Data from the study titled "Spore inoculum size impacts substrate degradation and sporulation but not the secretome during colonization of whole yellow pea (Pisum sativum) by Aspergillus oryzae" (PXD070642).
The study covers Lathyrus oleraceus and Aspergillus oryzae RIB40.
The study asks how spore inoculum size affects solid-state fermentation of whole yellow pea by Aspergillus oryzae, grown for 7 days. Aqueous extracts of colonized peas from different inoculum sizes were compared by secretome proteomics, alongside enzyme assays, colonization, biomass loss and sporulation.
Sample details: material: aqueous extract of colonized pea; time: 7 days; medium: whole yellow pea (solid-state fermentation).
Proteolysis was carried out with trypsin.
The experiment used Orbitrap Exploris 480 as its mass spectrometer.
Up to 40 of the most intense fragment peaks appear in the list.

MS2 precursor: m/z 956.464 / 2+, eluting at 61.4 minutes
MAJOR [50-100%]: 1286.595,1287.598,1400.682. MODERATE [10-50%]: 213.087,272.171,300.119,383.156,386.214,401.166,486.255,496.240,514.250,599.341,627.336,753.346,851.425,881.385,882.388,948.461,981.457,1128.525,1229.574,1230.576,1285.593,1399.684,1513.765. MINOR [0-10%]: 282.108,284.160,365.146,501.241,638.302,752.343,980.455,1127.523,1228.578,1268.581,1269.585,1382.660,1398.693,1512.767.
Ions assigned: 272.171 [y2], 386.214 [y3], 501.241 [y4], 638.302 [y5], 752.343 [y6], 881.385 [y7], 980.455 [y8], 1127.523 [y9], 1228.578 [y10], 1285.593 [y11], 213.087 [b2], 300.119 [b3], 401.166 [b4], 514.250 [b5], 627.336 [b6], 282.108 [b3-H2O], 383.156 [b4-H2O], 496.240 [b5-H2O], 486.255 [a5], 599.341 [a6]
Interpretation: PDSTLLGTFVENHDNPR (prob. 99%)
Modified residues: none
Formula: C82H126N24O29
Calculated monoisotopic mass: 1910.9123 Da
Intensity explained: 36%
Bond coverage: 14 of 16
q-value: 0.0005
Specificity: one end was not made by the enzyme